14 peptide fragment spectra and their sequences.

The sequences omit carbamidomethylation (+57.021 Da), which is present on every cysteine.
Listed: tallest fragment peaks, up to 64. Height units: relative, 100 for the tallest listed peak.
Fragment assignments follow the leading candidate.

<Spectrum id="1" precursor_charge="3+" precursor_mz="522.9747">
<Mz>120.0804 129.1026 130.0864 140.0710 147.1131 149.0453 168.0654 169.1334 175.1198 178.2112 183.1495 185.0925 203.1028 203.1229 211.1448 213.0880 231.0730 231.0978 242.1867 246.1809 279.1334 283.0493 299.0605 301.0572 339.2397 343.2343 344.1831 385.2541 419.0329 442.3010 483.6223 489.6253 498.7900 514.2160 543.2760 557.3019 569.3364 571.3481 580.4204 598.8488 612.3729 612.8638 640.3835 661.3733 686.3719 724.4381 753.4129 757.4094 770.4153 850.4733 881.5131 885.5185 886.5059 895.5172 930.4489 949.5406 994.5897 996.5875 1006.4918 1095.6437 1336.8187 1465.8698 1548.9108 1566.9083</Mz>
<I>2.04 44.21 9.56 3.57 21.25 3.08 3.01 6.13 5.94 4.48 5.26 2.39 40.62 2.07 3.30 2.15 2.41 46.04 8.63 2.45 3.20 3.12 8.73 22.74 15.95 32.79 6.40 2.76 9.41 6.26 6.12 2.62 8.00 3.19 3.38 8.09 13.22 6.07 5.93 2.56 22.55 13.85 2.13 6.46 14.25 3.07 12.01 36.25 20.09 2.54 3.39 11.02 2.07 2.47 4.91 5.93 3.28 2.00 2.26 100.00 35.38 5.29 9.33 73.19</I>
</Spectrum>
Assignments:
129.1026: y1-H2O
130.0864: y1-NH3
147.1131: y1
183.1495: int PL-CO
203.1028: a2
211.1448: int PL
213.0880: b2-H2O
231.0978: b2
242.1867: int IK
246.1809: y2
339.2397: int IKP
343.2343: y3
344.1831: b3
442.3010: y4
498.7900: b9++
569.3364: b5
571.3481: y5
612.3729: y11++
661.3733: b12++
686.3719: y6
724.4381: y13-H2O++
757.4094: y7
885.5185: y8
996.5875: b9
1095.6437: y10
1336.8187: y12
1465.8698: y13
1566.9083: p
Peptide candidates:
1. TEIKPLKADEVPVK 99%
Calculated monoisotopic mass: 1565.9029 Da; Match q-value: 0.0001

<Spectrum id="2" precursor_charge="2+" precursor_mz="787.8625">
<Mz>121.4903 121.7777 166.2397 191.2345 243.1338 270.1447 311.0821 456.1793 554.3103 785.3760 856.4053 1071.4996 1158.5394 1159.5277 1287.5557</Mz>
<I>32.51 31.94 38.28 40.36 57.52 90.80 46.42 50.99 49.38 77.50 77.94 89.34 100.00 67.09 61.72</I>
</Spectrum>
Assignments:
243.1338: int LE
270.1447: b3-H2O
785.3760: y7
856.4053: y8
1071.4996: y10
1158.5394: y11
1287.5557: y12
Peptide candidates:
1. SSLESSQAFTTDSSK 90%
Calculated monoisotopic mass: 1573.7108 Da; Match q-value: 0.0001

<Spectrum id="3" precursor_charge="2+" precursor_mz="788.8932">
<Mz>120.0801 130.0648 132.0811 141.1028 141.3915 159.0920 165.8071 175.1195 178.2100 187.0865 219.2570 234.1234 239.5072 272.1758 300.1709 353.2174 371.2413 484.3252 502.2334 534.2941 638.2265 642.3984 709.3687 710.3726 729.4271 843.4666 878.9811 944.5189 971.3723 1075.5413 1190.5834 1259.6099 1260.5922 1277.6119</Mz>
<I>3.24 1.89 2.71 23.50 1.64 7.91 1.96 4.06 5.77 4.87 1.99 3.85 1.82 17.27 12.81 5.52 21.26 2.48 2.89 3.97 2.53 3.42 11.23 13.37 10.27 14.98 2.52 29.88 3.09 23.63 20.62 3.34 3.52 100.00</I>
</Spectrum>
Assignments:
159.0920: imm W
175.1195: y1
272.1758: a2
300.1709: b2
371.2413: y3
484.3252: y4
502.2334: b4
642.3984: y6
729.4271: y7
843.4666: y8
944.5189: y9
1190.5834: y11
1259.6099: y12-H2O
1260.5922: y12-NH3
1277.6119: y12
Peptide candidates:
1. LWSDMTNSGTIPVR 99%
Calculated monoisotopic mass: 1575.7715 Da; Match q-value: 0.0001

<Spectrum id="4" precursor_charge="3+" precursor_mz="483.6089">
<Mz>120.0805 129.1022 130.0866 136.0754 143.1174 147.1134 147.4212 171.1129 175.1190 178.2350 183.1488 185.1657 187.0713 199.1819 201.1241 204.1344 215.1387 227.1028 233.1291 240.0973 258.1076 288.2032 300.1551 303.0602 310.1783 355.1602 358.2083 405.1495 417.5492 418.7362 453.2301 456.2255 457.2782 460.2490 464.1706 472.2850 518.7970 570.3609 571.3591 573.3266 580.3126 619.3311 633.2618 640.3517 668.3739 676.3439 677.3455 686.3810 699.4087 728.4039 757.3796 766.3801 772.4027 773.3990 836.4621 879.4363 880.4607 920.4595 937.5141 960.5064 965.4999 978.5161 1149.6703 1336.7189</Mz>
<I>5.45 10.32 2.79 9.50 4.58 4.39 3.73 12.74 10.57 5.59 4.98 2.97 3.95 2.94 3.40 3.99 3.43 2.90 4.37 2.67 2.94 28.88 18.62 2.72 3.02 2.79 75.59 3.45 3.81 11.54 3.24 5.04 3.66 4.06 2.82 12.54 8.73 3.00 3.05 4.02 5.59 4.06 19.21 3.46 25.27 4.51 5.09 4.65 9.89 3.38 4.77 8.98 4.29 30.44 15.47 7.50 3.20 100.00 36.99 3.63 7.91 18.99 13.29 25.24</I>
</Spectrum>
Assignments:
129.1022: y1-H2O
130.0866: y1-NH3
143.1174: a2
147.1134: y1
171.1129: b2
204.1344: y2
300.1551: b3
358.2083: y4
418.7362: y8++
457.2782: y5
460.2490: y9-H2O++
518.7970: y10++
570.3609: y6
668.3739: y13++
699.4087: y7
836.4621: y8
937.5141: y9
1149.6703: y11
Peptide candidates:
1. LGEIVTHELVPGGK 99%
Calculated monoisotopic mass: 1447.8035 Da; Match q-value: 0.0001

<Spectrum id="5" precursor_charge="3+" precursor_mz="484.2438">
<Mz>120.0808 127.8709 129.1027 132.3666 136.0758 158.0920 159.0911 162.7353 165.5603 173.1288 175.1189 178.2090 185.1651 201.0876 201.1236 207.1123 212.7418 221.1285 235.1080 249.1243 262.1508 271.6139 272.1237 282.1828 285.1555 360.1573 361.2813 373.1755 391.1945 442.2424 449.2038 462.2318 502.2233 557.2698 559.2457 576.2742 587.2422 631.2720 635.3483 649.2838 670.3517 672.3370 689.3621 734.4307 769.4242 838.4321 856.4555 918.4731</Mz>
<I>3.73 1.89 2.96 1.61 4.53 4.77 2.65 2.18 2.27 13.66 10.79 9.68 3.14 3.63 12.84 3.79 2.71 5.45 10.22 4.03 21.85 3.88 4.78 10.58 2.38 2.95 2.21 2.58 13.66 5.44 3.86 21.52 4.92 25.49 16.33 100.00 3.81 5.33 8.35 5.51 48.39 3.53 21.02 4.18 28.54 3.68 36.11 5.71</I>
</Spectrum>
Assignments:
120.0808: imm F
158.0920: y1-NH3
175.1189: y1
201.0876: int EA
221.1285: a2
249.1243: b2
262.1508: y2
272.1237: int EAA
360.1573: b3-H2O
373.1755: int TEAA
391.1945: y3
449.2038: b4
462.2318: y4
559.2457: y5-NH3
576.2742: y5
631.2720: b6-H2O
649.2838: b6
672.3370: y6-NH3
689.3621: y6
Peptide candidates:
1. FTEAAELINAESR 99%
Calculated monoisotopic mass: 1449.7100 Da; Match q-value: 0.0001

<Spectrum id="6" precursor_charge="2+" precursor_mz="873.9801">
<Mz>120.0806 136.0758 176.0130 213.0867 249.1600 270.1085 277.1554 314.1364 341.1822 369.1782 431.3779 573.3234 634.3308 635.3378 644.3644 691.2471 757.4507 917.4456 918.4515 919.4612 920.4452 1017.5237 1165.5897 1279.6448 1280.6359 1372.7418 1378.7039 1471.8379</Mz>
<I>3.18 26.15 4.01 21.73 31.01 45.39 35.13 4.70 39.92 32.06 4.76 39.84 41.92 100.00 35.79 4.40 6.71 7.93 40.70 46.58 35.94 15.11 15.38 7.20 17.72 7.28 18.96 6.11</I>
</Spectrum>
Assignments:
136.0758: imm Y
249.1600: a2
277.1554: b2
314.1364: int PDT
573.3234: y5
644.3644: y6
757.4507: y7
Peptide candidates:
1. YLVDESGLLIAPDTLK 90%
Calculated monoisotopic mass: 1745.9451 Da; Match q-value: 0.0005

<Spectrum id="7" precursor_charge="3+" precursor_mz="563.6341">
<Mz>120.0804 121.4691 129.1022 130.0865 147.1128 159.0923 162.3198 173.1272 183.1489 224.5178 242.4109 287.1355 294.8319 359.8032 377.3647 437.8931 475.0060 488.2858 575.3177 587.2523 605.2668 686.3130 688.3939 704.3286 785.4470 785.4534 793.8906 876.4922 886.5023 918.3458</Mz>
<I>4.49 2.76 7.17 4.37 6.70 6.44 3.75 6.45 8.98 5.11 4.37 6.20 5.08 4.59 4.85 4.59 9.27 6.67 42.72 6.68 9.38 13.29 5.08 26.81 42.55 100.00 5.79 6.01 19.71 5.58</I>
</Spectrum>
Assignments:
129.1022: y1-H2O
130.0865: y1-NH3
147.1128: y1
287.1355: int SQA
488.2858: y5
575.3177: y6
587.2523: b6-H2O
605.2668: b6
686.3130: b7-H2O
688.3939: y7
704.3286: b7
785.4534: y8
886.5023: y9
Peptide candidates:
1. TGMDSLVVTPISQAAAK 99%
Calculated monoisotopic mass: 1687.8815 Da; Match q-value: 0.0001

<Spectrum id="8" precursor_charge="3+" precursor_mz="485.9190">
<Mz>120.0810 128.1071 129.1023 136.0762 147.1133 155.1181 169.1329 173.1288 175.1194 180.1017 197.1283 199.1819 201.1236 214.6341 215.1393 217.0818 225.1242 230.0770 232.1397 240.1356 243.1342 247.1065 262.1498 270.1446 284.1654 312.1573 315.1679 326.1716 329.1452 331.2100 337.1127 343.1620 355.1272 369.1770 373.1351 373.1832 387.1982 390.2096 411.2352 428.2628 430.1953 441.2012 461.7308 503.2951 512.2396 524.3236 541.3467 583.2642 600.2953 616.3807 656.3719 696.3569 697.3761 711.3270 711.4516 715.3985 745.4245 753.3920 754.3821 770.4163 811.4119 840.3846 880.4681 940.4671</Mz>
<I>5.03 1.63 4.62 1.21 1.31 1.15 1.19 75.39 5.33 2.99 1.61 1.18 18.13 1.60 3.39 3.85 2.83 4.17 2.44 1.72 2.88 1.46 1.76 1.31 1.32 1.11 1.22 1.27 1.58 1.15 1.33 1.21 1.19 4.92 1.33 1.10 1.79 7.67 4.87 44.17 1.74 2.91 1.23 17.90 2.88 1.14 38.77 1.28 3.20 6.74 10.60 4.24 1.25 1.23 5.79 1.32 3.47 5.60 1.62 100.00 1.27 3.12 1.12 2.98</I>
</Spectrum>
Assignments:
175.1194: y1
262.1498: y2
373.1832: y3-NH3
390.2096: y3
503.2951: y4
512.2396: b5
583.2642: b6
616.3807: y5
711.3270: b7
745.4245: y6
840.3846: b8
Peptide candidates:
1. APIDDAQEILQSR 90%
Calculated monoisotopic mass: 1454.7365 Da; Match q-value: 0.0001

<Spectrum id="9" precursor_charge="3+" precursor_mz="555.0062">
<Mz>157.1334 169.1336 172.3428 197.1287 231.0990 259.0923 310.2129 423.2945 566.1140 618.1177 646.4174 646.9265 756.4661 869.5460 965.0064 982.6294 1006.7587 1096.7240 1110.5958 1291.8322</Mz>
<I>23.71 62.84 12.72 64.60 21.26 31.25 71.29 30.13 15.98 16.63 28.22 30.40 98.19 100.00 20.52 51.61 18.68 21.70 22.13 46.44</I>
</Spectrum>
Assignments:
169.1336: int PV-CO
197.1287: int PV
231.0990: a2
259.0923: b2
310.2129: int LPV
423.2945: int LPVL
646.4174: y12++
756.4661: y7
869.5460: y8
982.6294: y9
1291.8322: y12
Peptide candidates:
1. EELPVLIIVDKPGLK 90%
Calculated monoisotopic mass: 1661.9968 Da; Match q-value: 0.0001

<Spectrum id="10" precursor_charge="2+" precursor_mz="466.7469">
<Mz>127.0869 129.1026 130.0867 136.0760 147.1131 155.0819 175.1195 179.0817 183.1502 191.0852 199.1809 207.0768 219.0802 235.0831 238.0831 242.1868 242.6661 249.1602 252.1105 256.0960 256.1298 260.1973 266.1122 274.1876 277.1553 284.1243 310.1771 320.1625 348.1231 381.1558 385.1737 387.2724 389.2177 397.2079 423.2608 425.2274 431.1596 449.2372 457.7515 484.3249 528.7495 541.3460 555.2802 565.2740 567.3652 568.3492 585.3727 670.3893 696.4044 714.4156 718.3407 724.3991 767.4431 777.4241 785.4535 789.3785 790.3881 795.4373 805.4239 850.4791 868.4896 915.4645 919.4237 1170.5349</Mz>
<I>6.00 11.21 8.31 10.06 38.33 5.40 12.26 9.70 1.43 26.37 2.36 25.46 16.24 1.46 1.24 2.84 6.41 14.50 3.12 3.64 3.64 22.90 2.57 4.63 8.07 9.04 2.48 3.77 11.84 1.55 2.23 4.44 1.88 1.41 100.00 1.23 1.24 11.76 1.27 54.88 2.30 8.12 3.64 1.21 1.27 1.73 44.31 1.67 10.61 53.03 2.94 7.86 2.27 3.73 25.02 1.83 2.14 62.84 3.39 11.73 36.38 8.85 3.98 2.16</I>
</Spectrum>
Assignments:
155.0819: b2-CH4SO
175.1195: y1
191.0852: a2
219.0802: b2
242.6661: y4++
274.1876: y2
284.1243: b3-CH4SO
348.1231: b3
385.1737: b4-CH4SO
387.2724: y3
431.1596: b4-H2O
484.3249: y4
567.3652: y5-H2O
568.3492: y5-NH3
585.3727: y5
696.4044: y6-H2O
714.4156: y6
767.4431: y7-H2O
785.4535: y7
Peptide candidates:
1. M(ox)AETPIVR 99%
Calculated monoisotopic mass: 931.4797 Da; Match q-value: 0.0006

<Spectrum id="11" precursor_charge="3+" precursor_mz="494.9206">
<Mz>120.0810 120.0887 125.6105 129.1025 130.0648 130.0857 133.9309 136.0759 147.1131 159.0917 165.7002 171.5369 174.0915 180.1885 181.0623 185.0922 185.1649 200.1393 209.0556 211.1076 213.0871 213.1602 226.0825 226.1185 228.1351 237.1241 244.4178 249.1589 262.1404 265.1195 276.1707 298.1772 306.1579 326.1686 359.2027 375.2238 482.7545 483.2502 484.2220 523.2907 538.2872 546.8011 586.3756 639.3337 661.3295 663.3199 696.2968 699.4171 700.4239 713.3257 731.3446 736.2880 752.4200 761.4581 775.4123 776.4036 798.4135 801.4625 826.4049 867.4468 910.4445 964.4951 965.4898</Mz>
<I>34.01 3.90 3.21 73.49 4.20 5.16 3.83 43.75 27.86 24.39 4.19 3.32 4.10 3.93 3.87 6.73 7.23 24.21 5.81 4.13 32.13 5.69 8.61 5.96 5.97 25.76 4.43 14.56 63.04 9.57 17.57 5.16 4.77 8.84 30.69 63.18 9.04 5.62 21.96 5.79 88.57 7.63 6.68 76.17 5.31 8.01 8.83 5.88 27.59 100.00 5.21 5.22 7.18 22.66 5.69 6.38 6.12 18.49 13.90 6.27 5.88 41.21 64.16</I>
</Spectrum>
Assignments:
120.0810: imm F
129.1025: y1-H2O
130.0857: y1-NH3
136.0759: imm Y
147.1131: y1
185.0922: int PD-CO
213.0871: int PD
226.0825: b2-H2O
237.1241: int TY-CO
262.1404: y2
265.1195: int TY
276.1707: int FK
326.1686: int PDI
375.2238: y3
482.7545: y8++
538.2872: y4
546.8011: y9++
639.3337: y5
713.3257: b6-H2O
752.4200: y6
826.4049: b7-H2O
867.4468: y7
964.4951: y8
Peptide candidates:
1. ENFKPDITYLDK 99%
Calculated monoisotopic mass: 1481.7402 Da; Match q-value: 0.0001

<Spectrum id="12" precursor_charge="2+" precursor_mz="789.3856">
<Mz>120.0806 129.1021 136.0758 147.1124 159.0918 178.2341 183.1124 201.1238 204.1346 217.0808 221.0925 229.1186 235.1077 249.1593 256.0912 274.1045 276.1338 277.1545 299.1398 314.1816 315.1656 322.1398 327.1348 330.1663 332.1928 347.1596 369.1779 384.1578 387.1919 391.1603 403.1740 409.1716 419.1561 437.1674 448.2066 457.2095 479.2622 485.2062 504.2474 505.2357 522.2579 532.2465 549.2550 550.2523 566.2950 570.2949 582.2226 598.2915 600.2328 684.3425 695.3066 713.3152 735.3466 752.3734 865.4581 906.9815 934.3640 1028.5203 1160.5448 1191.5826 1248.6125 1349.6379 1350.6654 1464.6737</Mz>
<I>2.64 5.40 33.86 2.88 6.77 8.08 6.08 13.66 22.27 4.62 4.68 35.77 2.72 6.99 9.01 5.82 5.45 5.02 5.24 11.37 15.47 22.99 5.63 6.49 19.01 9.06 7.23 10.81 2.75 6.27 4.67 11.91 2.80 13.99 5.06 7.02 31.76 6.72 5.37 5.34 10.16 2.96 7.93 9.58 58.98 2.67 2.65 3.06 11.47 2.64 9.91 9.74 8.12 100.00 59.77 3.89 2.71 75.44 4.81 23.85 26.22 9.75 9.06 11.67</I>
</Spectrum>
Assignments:
120.0806: imm F
129.1021: y1-H2O
136.0758: imm Y
147.1124: y1
159.0918: imm W
201.1238: a2
204.1346: y2
217.0808: int DT
221.0925: int GY
229.1186: b2
235.1077: int SF
249.1593: int YI-CO
256.0912: int DTG-H2O
274.1045: int DTG
276.1338: int FQ
277.1545: int YI
299.1398: int YY-CO
314.1816: y3-H2O
315.1656: y3-NH3
322.1398: int TGY
327.1348: int YY
330.1663: b3
332.1928: y3
369.1779: b4-H2O
384.1578: int GYY
387.1919: b4
437.1674: int DTGY
479.2622: y4
485.2062: int TGYY
522.2579: a5
532.2465: b5-H2O
550.2523: b5
566.2950: y5
695.3066: b6-H2O
713.3152: b6
735.3466: y6-NH3
752.3734: y6
865.4581: y7
1028.5203: y8
1191.5826: y9
1248.6125: y10
1464.6737: y12
Peptide candidates:
1. IDTGYYIWSFQGK 99%
Calculated monoisotopic mass: 1576.7562 Da; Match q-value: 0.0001

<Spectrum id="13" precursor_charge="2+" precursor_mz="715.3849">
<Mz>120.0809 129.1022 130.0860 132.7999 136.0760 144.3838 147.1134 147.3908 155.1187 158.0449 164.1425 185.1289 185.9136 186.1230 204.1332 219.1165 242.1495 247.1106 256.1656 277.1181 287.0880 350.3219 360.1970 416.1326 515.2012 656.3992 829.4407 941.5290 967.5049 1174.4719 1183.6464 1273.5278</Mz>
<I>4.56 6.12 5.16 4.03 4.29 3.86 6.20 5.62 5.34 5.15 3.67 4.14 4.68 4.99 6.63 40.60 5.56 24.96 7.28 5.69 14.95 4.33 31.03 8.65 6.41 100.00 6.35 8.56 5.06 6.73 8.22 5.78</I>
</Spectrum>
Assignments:
129.1022: y1-H2O
130.0860: y1-NH3
147.1134: y1
219.1165: a2
247.1106: b2
360.1970: b3
656.3992: y6
941.5290: y9
1183.6464: y11
Peptide candidates:
1. M(ox)VLEGIDPPTITK 90%
Calculated monoisotopic mass: 1428.7534 Da; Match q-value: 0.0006

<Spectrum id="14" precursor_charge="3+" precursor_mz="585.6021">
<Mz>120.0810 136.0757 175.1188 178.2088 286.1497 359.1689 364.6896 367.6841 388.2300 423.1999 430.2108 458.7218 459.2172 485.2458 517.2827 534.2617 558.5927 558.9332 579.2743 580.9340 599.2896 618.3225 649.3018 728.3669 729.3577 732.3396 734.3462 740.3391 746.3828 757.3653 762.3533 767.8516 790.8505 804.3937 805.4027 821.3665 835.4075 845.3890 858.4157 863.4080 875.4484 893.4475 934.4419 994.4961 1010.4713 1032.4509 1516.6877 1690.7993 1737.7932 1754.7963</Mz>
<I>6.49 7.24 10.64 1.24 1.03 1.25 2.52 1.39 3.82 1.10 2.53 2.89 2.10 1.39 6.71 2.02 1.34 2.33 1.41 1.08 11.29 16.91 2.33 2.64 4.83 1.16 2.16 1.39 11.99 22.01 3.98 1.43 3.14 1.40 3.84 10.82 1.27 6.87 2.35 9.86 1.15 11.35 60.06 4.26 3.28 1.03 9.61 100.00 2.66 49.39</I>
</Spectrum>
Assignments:
136.0757: imm Y
175.1188: y1
458.7218: y7-H2O++
459.2172: y7-NH3++
649.3018: y5
757.3653: b7-CH4SO
790.8505: b13++
805.4027: y6
821.3665: b7
934.4419: y7
1032.4509: y8-NH3
1516.6877: b13-CH4SO
1754.7963: p
Peptide candidates:
1. RAPM(ox)YADERDLMDR 90%
Calculated monoisotopic mass: 1753.7876 Da; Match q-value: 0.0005

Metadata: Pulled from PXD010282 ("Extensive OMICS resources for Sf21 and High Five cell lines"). Species in the dataset: Spodoptera frugiperda and Trichoplusia ni. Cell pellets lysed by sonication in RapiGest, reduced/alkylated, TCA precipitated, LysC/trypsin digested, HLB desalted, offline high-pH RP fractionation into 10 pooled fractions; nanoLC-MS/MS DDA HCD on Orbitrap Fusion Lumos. The digesting enzyme was trypsin. Where isotope peaks gave a fragment's charge, it was converted to its singly charged m/z.